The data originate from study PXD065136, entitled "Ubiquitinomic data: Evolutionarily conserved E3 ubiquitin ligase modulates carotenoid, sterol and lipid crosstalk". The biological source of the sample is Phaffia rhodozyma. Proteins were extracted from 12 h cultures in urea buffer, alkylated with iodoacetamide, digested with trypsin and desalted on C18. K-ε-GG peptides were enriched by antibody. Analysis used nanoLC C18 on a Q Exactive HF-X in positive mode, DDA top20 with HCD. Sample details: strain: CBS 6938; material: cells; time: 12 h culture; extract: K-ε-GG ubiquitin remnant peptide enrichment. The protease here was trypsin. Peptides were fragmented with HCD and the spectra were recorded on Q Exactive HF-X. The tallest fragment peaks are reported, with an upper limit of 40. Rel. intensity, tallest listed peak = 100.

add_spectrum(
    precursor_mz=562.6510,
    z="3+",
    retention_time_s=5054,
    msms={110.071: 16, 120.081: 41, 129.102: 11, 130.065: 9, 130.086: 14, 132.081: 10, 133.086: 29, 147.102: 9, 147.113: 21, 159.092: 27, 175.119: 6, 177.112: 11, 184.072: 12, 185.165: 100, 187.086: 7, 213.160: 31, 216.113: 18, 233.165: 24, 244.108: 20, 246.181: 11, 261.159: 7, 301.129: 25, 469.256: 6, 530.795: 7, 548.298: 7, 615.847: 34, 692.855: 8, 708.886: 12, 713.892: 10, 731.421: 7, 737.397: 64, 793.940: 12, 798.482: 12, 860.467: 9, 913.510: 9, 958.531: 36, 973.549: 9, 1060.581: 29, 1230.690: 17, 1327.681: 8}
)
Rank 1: VLGWGLSLERPTMVK
Match confidence: 0.99
Next best: nothing close
PTMs: none
Elemental formula: C77H128N20O20S
Precursor error: -1.3 ppm
Protein: phenylalanine--tRNA ligase (A0A0F7SWM0)
Residues: 467-481
Taxon: Phaffia rhodozyma
Ions assigned: {"y1": 147.113, "y2": 246.181, "y6": 731.421, "y7": 860.467, "y8": 973.549, "y9": 1060.581, "y9++": 530.795, "y11": 1230.690, "y11++": 615.847, "y12++": 708.886, "y13++": 737.397, "y14++": 793.940, "b2": 213.160, "y1-H2O": 129.102, "y1-NH3": 130.086, "a2": 185.165, "GW-CO internal": 216.113, "GW internal": 244.108, "GWG internal": 301.129, "Imm-W": 159.092}